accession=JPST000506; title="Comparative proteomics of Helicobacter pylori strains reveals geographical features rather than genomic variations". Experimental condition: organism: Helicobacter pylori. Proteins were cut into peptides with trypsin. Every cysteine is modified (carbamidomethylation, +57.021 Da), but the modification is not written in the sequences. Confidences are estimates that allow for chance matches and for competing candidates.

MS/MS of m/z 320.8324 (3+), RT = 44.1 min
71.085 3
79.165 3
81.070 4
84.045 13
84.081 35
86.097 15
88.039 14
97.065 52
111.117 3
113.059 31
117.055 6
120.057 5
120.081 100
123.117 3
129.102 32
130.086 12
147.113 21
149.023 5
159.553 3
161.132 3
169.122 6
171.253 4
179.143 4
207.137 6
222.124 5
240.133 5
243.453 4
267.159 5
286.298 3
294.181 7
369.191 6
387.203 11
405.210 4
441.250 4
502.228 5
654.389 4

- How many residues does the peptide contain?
  7 residues in total.

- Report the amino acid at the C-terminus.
  Lysine (K)

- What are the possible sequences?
  EKFDFFK, confident, 99%

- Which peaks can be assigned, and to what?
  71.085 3 none
79.165 3 none
81.070 4 none
84.045 13 imm. E-H2O
84.081 35 imm. K-NH3
86.097 15 none
88.039 14 imm. D
97.065 52 none
111.117 3 none
113.059 31 none
117.055 6 none
120.057 5 none
120.081 100 imm. F
123.117 3 none
129.102 32 y1-H2O
130.086 12 y1-NH3
147.113 21 y1
149.023 5 none
159.553 3 none
161.132 3 none
169.122 6 none
171.253 4 none
179.143 4 none
207.137 6 none
222.124 5 none
240.133 5 b2-H2O
243.453 4 none
267.159 5 none
286.298 3 none
294.181 7 y2
369.191 6 none
387.203 11 b3-H2O
405.210 4 b3
441.250 4 y3
502.228 5 b4-H2O
654.389 4 none

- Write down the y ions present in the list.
  y1, y2 and y3.